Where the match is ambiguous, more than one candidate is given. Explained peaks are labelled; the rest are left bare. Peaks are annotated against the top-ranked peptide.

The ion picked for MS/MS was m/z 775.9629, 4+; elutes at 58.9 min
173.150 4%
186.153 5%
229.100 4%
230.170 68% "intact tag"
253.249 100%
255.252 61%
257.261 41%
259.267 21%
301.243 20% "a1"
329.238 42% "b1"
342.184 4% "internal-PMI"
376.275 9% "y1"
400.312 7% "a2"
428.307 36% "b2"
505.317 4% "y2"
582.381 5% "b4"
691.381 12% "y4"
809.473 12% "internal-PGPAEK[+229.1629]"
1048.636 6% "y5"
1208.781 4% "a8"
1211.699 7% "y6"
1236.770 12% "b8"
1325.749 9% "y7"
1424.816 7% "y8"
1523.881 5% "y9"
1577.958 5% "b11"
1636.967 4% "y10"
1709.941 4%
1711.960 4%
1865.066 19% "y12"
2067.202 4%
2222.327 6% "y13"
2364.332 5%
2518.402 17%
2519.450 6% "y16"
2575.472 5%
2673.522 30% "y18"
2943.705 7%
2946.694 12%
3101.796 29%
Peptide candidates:
* [+229.1629]-VVPGPAEK[+229.1629]PMIVVNYK[+229.1629]GEEK[+229.1629] | 0.99
Matched intensity: 51%
Protein match: Heat shock protein hsp70 (hsp70, Q40980)
Species: Pisum sativum
Observed mass: 3099.822 Da
Order taken from the database: P3-G4, P5-E7, P9-M10, G17-E18

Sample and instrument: This sample is of Lathyrus oleraceus subsp. oleraceus origin. Sample details: material: seed protein isolate. Protein digestion was performed with trypsin. Spectra were acquired on Q Exactive.